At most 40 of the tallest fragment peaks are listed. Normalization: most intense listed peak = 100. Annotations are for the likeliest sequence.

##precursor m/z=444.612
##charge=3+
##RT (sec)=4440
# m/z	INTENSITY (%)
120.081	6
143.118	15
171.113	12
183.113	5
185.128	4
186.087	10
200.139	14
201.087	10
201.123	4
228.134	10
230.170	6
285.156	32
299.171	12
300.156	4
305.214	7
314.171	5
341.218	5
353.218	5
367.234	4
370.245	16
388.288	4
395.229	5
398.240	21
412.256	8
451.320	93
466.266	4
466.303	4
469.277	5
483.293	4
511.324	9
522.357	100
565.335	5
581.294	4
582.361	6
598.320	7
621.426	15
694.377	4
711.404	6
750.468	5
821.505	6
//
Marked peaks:
y1	451.320
y2	522.357
y3	621.426
y4	750.468
y5	821.505
b2	171.113
b3	285.156
b4	398.240
b5	511.324
b6	582.361
b7	711.404
b6-NH3	565.335
b7-NH3	694.377
a2	143.118
a4	370.245
internal IA	185.128
internal AN	186.087
internal NI-CO	200.139
internal AE	201.087
internal NI	228.134
internal ANI	299.171
internal AEV	300.156
internal IAE	314.171
internal NII	341.218
internal ANII	412.256
tag ion	305.214
Sequence: VANIIAEVAK[+304.2071], 99%
PTMs: a TMTpro tag on K10
Monoisotopic mass: 1330.8145 Da
Share of listed intensity explained: 87%
Backbone bonds with an ion: 8 of 9
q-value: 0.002
Protein: Rap1 GTPase-GDP dissociation stimulator 1 (Rap1gds1, A0A0G2K1D2)
Residues: 68-77
Measured neutral mass: 1330.814 Da
Residues whose order the peaks leave open: V1-A2

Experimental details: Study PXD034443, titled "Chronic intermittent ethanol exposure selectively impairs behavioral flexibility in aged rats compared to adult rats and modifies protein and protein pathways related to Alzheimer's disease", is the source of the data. Source species: Rattus norvegicus. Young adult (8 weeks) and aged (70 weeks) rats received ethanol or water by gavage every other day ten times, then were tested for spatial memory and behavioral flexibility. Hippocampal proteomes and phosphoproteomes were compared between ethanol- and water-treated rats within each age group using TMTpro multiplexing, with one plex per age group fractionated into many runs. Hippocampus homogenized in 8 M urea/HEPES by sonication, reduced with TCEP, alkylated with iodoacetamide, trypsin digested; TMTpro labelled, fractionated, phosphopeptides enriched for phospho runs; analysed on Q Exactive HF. Conditions of this sample: material: hippocampus; time: young adult (8 weeks old at start); tmt mix: ethanol gavage and water gavage rats; fraction: 2. Digest: trypsin. MS/MS acquired on Q Exactive HF.